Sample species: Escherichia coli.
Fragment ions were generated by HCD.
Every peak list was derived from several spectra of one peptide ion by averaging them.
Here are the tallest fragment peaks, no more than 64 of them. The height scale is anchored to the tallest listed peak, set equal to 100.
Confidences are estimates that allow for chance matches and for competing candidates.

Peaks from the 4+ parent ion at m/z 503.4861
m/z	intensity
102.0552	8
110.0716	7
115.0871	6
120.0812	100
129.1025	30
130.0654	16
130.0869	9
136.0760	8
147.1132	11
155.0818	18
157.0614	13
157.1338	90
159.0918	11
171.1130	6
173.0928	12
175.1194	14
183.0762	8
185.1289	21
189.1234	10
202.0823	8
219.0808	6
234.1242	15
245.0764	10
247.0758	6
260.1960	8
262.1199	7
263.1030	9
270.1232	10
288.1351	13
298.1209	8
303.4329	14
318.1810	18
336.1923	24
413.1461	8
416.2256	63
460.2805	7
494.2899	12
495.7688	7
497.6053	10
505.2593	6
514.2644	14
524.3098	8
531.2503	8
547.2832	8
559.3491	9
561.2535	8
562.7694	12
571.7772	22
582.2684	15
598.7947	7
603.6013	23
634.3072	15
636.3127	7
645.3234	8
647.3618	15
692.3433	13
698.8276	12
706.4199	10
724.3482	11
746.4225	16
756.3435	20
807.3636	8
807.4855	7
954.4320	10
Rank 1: AIEWDEAFKKM[Oxidation]DDPSGR [almost certain]
Intensity explained: 40% | Protein: Asparagine synthetase B [glutamine-hydrolyzing] (asnB, P22106) | Location: 528-544 | Taxon: Escherichia coli
Marked peaks: imm F = 120.08 | a2 = 157.13 | y4 = 416.23 | b2 = 185.13 | y13^2+ = 756.34 | y11^2+ = 634.31 | y1 = 175.12 | y12^2+ = 698.83 | y13-CH4SO^2+ = 724.35 | imm W = 159.09 | imm E = 102.06 | y5 = 531.25 | y10^2+ = 598.79